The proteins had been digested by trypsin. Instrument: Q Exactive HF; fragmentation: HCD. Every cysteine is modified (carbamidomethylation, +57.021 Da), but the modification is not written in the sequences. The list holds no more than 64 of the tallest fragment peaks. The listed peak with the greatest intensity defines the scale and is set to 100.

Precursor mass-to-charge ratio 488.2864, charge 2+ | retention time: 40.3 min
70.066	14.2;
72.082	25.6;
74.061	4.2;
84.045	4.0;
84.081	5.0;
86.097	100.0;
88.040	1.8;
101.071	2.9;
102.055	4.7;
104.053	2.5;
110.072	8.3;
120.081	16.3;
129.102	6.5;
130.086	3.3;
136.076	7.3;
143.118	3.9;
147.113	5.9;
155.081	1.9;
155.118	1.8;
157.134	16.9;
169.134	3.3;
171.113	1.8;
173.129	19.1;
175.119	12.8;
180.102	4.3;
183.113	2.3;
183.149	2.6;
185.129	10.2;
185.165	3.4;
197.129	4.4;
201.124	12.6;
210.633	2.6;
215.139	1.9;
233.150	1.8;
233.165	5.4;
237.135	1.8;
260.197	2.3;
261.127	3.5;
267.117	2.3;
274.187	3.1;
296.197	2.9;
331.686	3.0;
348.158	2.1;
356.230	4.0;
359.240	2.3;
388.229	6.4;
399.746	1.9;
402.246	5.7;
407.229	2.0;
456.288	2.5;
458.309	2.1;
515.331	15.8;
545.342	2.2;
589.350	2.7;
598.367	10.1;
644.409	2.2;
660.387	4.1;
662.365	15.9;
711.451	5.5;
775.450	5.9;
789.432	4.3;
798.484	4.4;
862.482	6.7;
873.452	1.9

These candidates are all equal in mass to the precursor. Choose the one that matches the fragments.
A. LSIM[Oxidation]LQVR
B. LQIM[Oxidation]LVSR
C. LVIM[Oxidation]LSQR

It's A: LSIM[Oxidation]LQVR.

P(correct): 99%
Assigned peaks:
| m/z | ion |
|---|---|
| 86.097 | imm. L/I |
| 72.082 | imm. V |
| 173.129 | a2+ |
| 662.365 | y5+ |
| 515.331 | y4+ |
| 175.119 | y1+ |
| 201.124 | b2+ |
| 598.367 | y5-CH4SO+ |
| 862.482 | y7+ |
| 388.229 | y6++ |
| 775.450 | y6+ |
| 402.246 | y3+ |
| 711.451 | y6-CH4SO+ |
| 798.484 | y7-CH4SO+ |
| 84.045 | imm. Q-NH3 |
| 356.230 | y6-CH4SO++ |
| 261.127 | int(IM[Oxidation]) |
| 274.187 | y2+ |
| 331.686 | y5++ |
| 296.197 | b3-H2O+ |
| 101.071 | imm. Q |
| 104.053 | imm. M |
| 456.288 | p-CH4SO++ |
| 183.113 | b2-H2O+ |
| 348.158 | int(SIM[Oxidation]) |